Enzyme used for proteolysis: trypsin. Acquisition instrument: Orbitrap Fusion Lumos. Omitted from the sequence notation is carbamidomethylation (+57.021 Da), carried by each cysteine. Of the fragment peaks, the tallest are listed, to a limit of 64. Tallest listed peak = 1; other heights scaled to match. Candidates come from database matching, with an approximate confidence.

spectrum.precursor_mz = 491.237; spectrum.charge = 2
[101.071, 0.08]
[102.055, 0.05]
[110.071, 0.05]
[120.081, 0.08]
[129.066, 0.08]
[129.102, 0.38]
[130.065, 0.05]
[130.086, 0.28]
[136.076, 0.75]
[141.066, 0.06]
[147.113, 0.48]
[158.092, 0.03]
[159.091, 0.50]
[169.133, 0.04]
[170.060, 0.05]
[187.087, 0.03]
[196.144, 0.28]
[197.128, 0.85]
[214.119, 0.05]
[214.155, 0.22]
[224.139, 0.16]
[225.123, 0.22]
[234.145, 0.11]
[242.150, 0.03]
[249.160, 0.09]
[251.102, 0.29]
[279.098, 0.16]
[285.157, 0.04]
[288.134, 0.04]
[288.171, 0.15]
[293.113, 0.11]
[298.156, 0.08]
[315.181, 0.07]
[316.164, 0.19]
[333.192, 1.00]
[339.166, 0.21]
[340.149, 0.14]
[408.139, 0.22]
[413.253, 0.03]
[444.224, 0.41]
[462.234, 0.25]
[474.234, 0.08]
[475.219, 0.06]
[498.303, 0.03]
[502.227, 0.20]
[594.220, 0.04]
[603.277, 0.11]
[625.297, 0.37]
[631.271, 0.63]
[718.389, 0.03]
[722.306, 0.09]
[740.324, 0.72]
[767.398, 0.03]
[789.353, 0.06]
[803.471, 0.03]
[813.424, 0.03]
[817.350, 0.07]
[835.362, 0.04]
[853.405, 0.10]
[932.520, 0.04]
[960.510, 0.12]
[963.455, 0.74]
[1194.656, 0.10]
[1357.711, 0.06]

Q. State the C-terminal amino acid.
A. Lysine, symbol K.

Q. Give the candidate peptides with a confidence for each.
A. QLDYEWK
Conf.: 0.99

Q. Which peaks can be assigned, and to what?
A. y1 147.113, y2 333.192, y3 462.234, y4 625.297, y5 740.324, y6 853.405, b2 242.150, b6 835.362, y1-18 129.102, y1-17 130.086, y2-18 315.181, y2-17 316.164, y3-18 444.224, y5-18 722.306, b2-18 224.139, b2-17 225.123, b3-18 339.166, b3-17 340.149, b4-18 502.227, b5-18 631.271, b6-18 817.350, a1 101.071, a2 214.155, internal DY-28 251.102, internal DY 279.098, internal YE 293.113, internal DYE 408.139, internal DYEW 594.220, E immonium 102.055, Y immonium 136.076, W immonium 159.091